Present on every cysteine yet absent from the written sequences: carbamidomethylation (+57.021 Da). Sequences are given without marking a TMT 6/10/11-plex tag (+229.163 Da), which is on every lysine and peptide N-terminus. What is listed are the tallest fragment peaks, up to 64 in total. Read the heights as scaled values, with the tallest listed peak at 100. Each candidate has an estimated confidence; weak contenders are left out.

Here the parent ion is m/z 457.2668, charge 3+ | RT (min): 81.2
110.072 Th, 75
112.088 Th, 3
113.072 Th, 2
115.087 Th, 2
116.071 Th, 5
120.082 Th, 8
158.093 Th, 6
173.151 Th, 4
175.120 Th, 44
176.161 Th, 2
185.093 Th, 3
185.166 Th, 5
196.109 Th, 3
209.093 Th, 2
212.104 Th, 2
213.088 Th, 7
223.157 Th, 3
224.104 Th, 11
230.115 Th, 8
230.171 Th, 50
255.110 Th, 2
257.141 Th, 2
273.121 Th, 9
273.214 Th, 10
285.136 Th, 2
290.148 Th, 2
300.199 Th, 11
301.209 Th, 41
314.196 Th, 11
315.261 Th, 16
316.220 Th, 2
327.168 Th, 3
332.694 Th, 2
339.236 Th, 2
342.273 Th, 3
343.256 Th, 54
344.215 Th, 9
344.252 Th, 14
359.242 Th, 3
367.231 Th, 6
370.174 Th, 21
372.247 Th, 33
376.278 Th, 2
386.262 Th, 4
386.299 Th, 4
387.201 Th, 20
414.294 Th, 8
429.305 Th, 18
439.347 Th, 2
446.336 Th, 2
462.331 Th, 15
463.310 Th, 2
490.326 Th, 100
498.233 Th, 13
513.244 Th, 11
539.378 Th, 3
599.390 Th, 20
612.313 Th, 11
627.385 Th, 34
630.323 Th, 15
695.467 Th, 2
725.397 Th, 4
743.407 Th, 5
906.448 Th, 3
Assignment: not identified
Measured neutral mass: 1368.779 Da

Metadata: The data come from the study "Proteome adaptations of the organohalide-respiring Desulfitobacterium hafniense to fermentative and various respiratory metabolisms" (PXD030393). Sample origin: Desulfitobacterium hafniense DCB-2. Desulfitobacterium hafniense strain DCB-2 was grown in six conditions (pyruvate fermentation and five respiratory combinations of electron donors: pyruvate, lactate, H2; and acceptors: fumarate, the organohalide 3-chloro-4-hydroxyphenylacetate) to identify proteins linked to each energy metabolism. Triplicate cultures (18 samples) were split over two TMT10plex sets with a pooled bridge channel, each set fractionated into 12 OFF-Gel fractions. The sample: strain: DCB-2; material: cells; extract: OFF-Gel peptide fraction; fraction: 09. The digestion used trypsin. Acquisition: HCD on Orbitrap Fusion Lumos.